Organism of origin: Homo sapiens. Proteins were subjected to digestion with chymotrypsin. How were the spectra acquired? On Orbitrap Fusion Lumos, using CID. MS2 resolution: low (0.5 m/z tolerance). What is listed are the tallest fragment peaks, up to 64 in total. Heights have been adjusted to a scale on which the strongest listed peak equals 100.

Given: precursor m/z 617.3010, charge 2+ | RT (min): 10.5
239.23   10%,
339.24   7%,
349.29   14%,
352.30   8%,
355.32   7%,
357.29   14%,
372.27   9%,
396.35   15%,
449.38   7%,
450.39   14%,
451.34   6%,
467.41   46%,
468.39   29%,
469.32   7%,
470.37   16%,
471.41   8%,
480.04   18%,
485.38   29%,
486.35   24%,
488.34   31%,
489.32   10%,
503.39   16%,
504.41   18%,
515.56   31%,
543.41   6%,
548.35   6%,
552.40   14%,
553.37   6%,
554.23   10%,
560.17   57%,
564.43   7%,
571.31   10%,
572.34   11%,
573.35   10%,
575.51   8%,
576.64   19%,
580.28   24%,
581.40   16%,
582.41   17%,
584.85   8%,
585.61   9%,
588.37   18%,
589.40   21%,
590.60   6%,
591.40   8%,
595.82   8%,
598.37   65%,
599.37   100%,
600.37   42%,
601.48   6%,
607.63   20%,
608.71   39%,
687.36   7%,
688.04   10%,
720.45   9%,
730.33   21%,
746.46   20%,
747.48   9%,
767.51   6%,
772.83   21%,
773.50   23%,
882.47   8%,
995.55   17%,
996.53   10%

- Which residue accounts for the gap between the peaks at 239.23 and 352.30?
  Between the peaks lies a gap of 113.07, matching leucine or isoleucine (L/I), for which the residue mass is 113.08.

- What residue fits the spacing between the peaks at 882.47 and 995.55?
  The peaks are 113.08 apart, matching leucine or isoleucine (L/I) with residue mass 113.08.

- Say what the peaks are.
  488.34: y4; 882.47: y7 +KEH; 995.55: y8 +L; 239.23: b2 +TH; 352.30: b3 +L; 746.46: b6 +KEH; 515.56: b9(2+) +PDA; 591.40: b5-18; 608.71: parent-18(2+); 489.32: y4+i; 747.48: b6+i; 996.53: y8+i

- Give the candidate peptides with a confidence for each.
  THLKEHPDAW
Assignment confidence: 95%
Close rivals: none

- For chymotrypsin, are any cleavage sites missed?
  1 in total, after L3.